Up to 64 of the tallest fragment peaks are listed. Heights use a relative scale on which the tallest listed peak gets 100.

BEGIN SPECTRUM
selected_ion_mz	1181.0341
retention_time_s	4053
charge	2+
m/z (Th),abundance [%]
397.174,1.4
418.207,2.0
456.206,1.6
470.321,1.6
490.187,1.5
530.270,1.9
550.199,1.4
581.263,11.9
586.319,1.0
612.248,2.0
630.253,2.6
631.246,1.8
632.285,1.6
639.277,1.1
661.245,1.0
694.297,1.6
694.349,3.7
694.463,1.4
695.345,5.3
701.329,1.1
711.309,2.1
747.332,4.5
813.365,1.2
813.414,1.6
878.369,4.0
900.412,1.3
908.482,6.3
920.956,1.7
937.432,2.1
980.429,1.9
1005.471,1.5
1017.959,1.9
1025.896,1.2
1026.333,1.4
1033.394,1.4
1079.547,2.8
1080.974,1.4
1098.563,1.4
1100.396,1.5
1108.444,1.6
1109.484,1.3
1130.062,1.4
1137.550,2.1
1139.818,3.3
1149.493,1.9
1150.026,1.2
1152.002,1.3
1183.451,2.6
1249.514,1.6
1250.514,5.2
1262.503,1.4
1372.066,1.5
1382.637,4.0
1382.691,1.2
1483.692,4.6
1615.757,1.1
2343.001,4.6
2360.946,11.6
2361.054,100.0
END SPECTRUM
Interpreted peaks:
418.207: y3+
581.263: y4+
694.349: y5+
908.482: y7+
1382.637: y11+
1483.692: y12+
1080.974: y18++
490.187: b4+
747.332: b7+
878.369: b8+
1108.444: b10+
630.253: b6-H2O+
2361.054: prec+
Hits:
* VTEC(cam)GTVMTEETDTIIYENR 99%
Molecular formula: C97H157N25O39S2
Calculated mass: 2360.0512 Da
Bonds covered: 10 of 19
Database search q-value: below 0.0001
Observed mass: 2360.054 Da
Stretches of unproven order: V1-T2, E3-C4, G5-V7, E11-D13, T14-I15, E18-R20

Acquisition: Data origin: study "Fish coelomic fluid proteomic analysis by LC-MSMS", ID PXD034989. Proteins were subjected to digestion with trypsin. Which instrument? timsTOF Pro.